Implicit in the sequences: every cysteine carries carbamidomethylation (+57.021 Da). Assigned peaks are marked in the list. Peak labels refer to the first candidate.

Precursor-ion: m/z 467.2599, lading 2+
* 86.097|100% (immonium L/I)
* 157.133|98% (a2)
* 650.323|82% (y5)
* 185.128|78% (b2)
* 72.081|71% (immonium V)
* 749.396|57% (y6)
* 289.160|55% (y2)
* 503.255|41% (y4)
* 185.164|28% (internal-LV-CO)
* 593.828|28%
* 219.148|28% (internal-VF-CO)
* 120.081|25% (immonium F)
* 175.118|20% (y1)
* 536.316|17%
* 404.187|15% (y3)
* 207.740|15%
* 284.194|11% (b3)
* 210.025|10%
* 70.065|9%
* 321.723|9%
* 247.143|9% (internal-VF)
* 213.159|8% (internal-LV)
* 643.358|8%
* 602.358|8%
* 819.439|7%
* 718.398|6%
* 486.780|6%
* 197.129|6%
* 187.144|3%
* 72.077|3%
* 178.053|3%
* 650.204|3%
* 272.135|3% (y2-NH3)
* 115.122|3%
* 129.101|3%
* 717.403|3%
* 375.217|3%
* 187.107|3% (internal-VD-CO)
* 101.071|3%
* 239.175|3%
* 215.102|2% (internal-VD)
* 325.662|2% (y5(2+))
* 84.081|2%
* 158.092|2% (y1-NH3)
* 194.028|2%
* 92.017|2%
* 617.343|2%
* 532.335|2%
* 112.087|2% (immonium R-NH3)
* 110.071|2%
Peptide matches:
  ALVFVDNR, very strong
Elemental formula: C42H68N12O12
Precursor mass error: -2.9 ppm
Explained intensity: 81%
From protein: NADH:ubiquinone oxidoreductase subunit L (RAM_02720, A0A9R0NR22)
Measured neutral mass: 932.505 Da
Order not fixed by the main ion series: A1-L2

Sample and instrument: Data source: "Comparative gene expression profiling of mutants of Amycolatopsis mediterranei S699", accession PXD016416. The sample originates from Amycolatopsis mediterranei S699. Recorded for this sample: material: cells. Proteins were proteolysed with trypsin. Instrument for these spectra: Q Exactive.